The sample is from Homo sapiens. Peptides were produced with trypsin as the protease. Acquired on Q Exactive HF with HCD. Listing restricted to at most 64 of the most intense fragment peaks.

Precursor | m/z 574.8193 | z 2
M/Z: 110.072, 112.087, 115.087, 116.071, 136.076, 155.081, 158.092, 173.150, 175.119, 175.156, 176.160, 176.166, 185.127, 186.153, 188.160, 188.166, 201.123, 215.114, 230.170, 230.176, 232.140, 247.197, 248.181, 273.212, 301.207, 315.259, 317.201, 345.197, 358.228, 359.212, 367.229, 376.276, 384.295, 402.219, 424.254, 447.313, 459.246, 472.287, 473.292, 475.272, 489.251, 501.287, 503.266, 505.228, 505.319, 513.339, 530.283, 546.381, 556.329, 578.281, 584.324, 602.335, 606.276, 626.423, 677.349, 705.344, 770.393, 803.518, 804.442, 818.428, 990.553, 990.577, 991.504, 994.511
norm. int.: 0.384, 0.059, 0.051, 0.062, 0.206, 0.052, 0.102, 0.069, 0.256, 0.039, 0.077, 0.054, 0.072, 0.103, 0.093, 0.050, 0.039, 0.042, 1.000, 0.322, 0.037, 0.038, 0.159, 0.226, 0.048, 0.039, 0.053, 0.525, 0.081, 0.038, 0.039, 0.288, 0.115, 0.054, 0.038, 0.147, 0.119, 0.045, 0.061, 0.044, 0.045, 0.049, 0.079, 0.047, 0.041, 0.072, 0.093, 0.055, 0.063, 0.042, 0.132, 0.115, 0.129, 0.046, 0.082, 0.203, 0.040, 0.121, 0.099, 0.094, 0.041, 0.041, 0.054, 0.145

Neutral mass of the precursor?
It is 1147.624 Da, since (m/z − 1.00728) × 2 gives that value.

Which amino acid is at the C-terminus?
Arginine (R).

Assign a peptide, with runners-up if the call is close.
[TMT6plex]-DC[Carbamidomethyl]TVLVGR, probability 0.99

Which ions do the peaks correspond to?
175.119 y1, 232.140 y2, 804.442 y7, 345.197 b1, 505.228 b2, 606.276 b3, 705.344 b4, 818.428 b5, 158.092 y1-NH3, 215.114 y2-NH3, 317.201 a1, 578.281 a3, 677.349 a4, 112.087 Imm-R-NH3, 230.170 tag ion
Apparently also in the isolation window: [TMT6plex]-DGVTVAK[TMT6plex] [z=2] - 376.276 y1, 402.219 b2, 447.313 y2, 501.287 b3, 546.381 y3, 602.335 b4, 803.518 y6